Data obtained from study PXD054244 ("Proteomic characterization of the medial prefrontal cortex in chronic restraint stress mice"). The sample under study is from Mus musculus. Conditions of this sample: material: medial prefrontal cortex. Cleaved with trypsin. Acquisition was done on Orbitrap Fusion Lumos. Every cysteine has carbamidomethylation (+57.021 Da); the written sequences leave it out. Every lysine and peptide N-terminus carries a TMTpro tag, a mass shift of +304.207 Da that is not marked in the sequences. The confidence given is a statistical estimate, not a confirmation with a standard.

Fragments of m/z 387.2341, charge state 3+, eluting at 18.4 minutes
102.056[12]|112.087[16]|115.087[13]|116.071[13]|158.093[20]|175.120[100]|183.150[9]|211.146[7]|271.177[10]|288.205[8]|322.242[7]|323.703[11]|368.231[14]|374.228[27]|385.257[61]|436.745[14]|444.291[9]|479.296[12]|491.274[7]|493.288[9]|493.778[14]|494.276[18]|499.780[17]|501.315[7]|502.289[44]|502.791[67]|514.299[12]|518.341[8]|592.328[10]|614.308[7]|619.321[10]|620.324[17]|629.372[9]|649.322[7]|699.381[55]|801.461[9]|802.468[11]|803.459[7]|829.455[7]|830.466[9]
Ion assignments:
E immonium	102.056
R-NH3 immonium	112.087
y1-NH3	158.093
y1	175.120
internal-PL-CO	183.150
internal-PL	211.146
y2-NH3	271.177
y2	288.205
b3++	323.703
y3-NH3	368.231
y3	385.257
b5++	436.745
b6++	493.288
b2-NH3	501.315
y4	514.299
b2	518.341
b3-NH3	629.372
y6	699.381
Top hit: RGQEPLR [0.99]
Modified residues: only the fixed ones; Formula: C43[13C]7H87N15[15N]2O14; Calculated monoisotopic mass: 1158.6794 Da; Matched intensity: 53%; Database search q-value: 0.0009; Order taken from the database: none